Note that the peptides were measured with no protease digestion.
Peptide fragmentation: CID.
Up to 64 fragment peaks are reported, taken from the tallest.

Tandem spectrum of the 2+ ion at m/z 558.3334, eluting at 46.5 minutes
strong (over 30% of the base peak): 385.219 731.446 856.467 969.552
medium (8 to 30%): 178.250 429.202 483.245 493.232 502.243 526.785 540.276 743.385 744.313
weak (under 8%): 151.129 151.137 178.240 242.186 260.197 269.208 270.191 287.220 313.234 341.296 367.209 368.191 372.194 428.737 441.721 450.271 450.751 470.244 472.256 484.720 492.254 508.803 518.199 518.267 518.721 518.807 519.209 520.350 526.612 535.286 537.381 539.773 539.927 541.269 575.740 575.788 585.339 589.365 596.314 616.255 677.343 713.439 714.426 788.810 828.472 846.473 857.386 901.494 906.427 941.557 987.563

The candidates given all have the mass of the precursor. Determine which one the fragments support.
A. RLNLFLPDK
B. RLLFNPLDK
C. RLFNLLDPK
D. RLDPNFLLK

Best fit: D

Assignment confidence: 99%
Assigned peaks:
* 242.186 = y2-H2O
* 260.197 = y2
* 270.191 = b2
* 367.209 = b3-H2O
* 368.191 = b3-NH3
* 372.194 = b6++
* 385.219 = b3
* 428.737 = b7++
* 472.256 = internal-PNFL
* 520.350 = y4
* 585.339 = internal-PNFLL
* 596.314 = b5
* 714.426 = y6-NH3
* 731.446 = y6
* 743.385 = b6
* 828.472 = a7
* 846.473 = y7
* 856.467 = b7
* 941.557 = a8
* 969.552 = b8